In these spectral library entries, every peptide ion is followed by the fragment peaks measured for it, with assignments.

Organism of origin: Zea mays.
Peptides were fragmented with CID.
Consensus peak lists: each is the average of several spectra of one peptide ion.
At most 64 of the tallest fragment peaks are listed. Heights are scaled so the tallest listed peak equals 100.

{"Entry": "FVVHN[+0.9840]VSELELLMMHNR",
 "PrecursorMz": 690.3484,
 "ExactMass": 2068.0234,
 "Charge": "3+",
 "moz": [247.141, 289.159, 426.219, 458.234, 483.262, 487.320, 505.753, 513.758, 522.263, 532.273, 557.254, 572.678, 575.609, 578.282, 602.338, 606.231, 608.292, 608.963, 615.717, 633.270, 634.820, 673.292, 682.351, 684.335, 688.292, 692.063, 701.309, 719.319, 736.374, 744.306, 745.344, 745.352, 760.307, 762.317, 762.372, 763.310, 764.371, 771.370, 784.384, 789.892, 793.880, 794.378, 801.379, 822.334, 832.396, 858.398, 862.408, 875.401, 896.427, 907.018, 909.437, 911.448, 912.433, 913.429, 914.443, 915.435, 916.470, 923.446, 1010.488, 1026.516, 1043.504, 1063.505, 1081.526, 1155.562],
 "height": [17, 10, 25, 10, 10, 9, 12, 11, 12, 10, 46, 10, 34, 32, 15, 20, 29, 14, 10, 13, 26, 14, 10, 10, 95, 14, 9, 14, 13, 21, 17, 17, 9, 14, 41, 10, 27, 11, 14, 10, 13, 29, 100, 12, 16, 10, 33, 37, 14, 9, 48, 20, 22, 51, 52, 13, 19, 10, 31, 22, 17, 10, 68, 33],
 "annotation": ["b2", "y2", "y3", "", "b4", "", "", "b9^2+", "y8^2+", "", "y4", "", "", "b10^2+", "", "", "y15^3+", "", "", "", "b11^2+", "", "b12-H2O^2+", "parent-H2O^3+", "y5", "", "", "", "y12^2+", "", "", "", "", "", "", "", "", "", "b7", "", "y13^2+", "", "y6", "", "", "", "y14^2+", "", "b8-NH3", "", "", "", "", "b8", "y7", "y7 isotope", "", "", "", "b9", "y8", "", "", "b10"]}
Certainty: 99%

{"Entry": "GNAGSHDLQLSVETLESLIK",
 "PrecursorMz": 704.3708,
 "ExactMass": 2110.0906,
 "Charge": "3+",
 "moz": [432.180, 440.690, 460.305, 483.234, 488.721, 497.233, 531.743, 540.749, 581.778, 589.346, 638.279, 639.239, 654.804, 655.315, 696.318, 698.359, 702.430, 709.317, 752.322, 769.350, 803.475, 852.384, 863.355, 880.379, 914.506, 932.518, 970.508, 993.463, 1031.584, 1062.484, 1080.492, 1118.616, 1231.704],
 "height": [12, 15, 23, 11, 12, 17, 25, 22, 13, 39, 10, 11, 13, 13, 10, 13, 42, 9, 28, 11, 83, 7, 11, 68, 15, 100, 9, 28, 36, 23, 20, 29, 8],
 "annotation": ["b9-NH3^2+", "b9^2+", "y4", "", "b10-NH3^2+", "b10^2+", "b11-H2O^2+", "b11^2+", "", "y5", "", "b7", "b13^2+", "b13^2+ isotope", "b14-H2O^2+", "parent-H2O^3+", "y6", "", "b8", "", "y7", "a9", "b9-NH3", "b9", "y8-H2O", "y8", "y18^2+", "b10", "y9", "b11-H2O", "b11", "y10", "y11"]}
Certainty: 99%

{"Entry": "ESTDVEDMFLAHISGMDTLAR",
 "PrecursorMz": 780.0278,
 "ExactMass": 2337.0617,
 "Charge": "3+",
 "moz": [300.113, 351.123, 369.133, 379.119, 397.128, 415.139, 433.149, 460.279, 468.201, 486.211, 496.195, 504.223, 514.206, 532.216, 550.771, 575.307, 586.290, 625.237, 636.303, 642.830, 643.247, 661.257, 701.990, 707.993, 716.364, 737.338, 758.273, 762.009, 763.364, 768.009, 774.014, 776.285, 781.883, 828.394, 839.396, 844.355, 850.396, 889.312, 894.910, 903.917, 908.910, 909.412, 953.451, 957.436, 963.480, 1010.964, 1061.487, 1100.537, 1105.002, 1171.574],
 "height": [7, 5, 5, 3, 9, 40, 13, 5, 4, 24, 4, 8, 30, 16, 8, 5, 11, 4, 3, 16, 11, 6, 6, 10, 19, 5, 8, 4, 12, 13, 9, 4, 18, 2, 44, 4, 21, 5, 9, 100, 2, 3, 31, 4, 9, 26, 22, 6, 5, 4],
 "annotation": ["b3-H2O", "", "", "", "", "b4-H2O", "b4", "y4", "", "", "", "a5", "b5-H2O", "b5", "y10^2+", "y5", "y11^2+", "", "", "y12^2+", "b6-H2O", "b6", "", "y19^3+", "y13^2+", "", "b7-H2O", "", "y7", "", "parent-H2O^3+", "b7", "y14^2+", "", "y15^2+", "", "y8", "b8-H2O", "y16-H2O^2+", "y16^2+", "", "", "y17^2+", "", "y9", "y18^2+", "y19^2+", "y10", "y20^2+", "y11"]}
Certainty: 99%